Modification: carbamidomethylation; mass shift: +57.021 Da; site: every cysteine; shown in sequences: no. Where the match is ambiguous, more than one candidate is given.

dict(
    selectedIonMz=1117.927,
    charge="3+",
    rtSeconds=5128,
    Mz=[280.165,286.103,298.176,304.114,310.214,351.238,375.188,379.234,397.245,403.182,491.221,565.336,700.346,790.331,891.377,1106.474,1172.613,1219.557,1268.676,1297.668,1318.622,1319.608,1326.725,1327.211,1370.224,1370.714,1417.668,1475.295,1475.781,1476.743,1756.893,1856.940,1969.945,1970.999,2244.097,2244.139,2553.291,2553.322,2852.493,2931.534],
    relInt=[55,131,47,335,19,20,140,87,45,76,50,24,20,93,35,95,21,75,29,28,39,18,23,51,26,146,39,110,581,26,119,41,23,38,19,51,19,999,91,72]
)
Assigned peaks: 491.221 y_4, 790.331 y_7, 891.377 y_8, 1106.474 y_10, 1219.557 y_11, 1318.622 y_12, 1417.668 y_13, 1756.893 y_16, 1970.999 y_18, 2244.139 y_21, 2553.322 y_24, 1326.725 y_25++, 1370.224 y_26++, 2852.493 y_27, 1475.295 y_28++, 304.114 b_3, 403.182 b_4, 700.346 b_7, 1268.676 y_24-NH3++, 2931.534 y_28-H2O, 286.103 b_3-H2O, 375.188 a_4, 280.165 internal PIS-H2O, 298.176 internal PIS, 310.214 internal VPI, 397.245 internal VPIS
Proposed peptides: {"TSDVPISVPLVSSVLTPNKVVISQTPSDDNSR": "99%"}
Formula: C144H243N39O52
Calculated mass: 3350.7569 Da
Intensity explained: 72%
Backbone bonds with an ion: 16 of 31
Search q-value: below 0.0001
Protein match: R3H domain-containing protein (SMACR_02707, A0A8S9A6S9)
Precursor neutral mass: 3350.759 Da

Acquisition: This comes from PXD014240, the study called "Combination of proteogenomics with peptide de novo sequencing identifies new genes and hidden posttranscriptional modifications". Source organism: Sordaria macrospora. Proteins were digested with trypsin.